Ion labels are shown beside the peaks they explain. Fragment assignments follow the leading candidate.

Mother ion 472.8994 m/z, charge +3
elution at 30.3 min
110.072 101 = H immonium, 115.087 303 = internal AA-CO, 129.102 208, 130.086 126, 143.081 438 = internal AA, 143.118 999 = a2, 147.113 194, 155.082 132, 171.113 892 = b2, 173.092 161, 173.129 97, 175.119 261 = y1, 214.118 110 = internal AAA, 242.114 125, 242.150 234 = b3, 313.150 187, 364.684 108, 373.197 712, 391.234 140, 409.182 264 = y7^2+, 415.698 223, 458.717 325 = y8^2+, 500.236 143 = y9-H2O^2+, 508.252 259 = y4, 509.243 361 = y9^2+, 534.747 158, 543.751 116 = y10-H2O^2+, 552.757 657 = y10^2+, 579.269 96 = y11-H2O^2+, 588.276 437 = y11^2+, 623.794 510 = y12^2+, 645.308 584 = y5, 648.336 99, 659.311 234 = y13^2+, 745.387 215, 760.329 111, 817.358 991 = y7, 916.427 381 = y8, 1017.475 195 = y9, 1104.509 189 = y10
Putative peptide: VAAASTVGDHGFER [high]
Precursor error: -2.1 ppm
Explained intensity: 75%
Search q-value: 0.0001
Precursor neutral mass: 1415.676 Da
Order taken from the database: G8-D9, G11-E13

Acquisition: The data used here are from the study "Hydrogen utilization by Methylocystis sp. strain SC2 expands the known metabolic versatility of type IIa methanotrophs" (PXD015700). The sample was prepared from Methylocystis hydrogenophila. The sample: strain: SC2; material: cells. The peptides come from proteins digested with trypsin. Data were collected on Q Exactive.